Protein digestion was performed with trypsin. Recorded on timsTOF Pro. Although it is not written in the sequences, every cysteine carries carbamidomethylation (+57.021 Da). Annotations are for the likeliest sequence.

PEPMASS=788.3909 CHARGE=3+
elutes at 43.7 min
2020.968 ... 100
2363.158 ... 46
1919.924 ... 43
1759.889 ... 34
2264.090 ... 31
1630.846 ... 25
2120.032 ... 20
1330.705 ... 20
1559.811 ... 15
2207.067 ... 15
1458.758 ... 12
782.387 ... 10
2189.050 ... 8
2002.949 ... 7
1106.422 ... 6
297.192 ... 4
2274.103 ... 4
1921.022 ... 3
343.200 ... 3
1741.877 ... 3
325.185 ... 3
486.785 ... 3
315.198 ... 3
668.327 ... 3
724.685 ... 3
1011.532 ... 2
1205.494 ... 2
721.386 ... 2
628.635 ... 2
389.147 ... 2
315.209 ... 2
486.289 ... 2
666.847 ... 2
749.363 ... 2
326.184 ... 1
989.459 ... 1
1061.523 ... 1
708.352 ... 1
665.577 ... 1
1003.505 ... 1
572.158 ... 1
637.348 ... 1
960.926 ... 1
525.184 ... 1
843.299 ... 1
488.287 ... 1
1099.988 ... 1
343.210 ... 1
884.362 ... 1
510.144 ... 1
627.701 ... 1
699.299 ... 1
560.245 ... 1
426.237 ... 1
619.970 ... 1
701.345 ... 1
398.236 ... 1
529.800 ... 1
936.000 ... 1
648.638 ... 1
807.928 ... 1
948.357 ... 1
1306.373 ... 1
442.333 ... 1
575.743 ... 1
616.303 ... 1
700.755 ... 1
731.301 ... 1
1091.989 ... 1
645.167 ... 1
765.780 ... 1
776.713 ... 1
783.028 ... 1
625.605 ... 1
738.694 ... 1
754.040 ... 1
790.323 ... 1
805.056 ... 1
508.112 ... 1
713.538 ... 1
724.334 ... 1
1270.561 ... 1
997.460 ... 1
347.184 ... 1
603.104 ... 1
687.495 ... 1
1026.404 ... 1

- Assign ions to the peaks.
  b4-18	325.19
b4	343.20
b5-18	426.24
y8^2	486.29
y9^2	529.80
y11^2	637.35
parent-18^3	782.39
y12	1330.71
y13	1458.76
y14	1559.81
y15	1630.85
y16-18	1741.88
y16	1759.89
y17	1919.92
y18-18	2002.95
y18	2020.97
y19	2120.03
b21	2189.05
y20	2207.07
y21	2264.09
parent	2363.16

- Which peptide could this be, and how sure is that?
  VGSVTCEATQGSQSPLSETLRR, 99%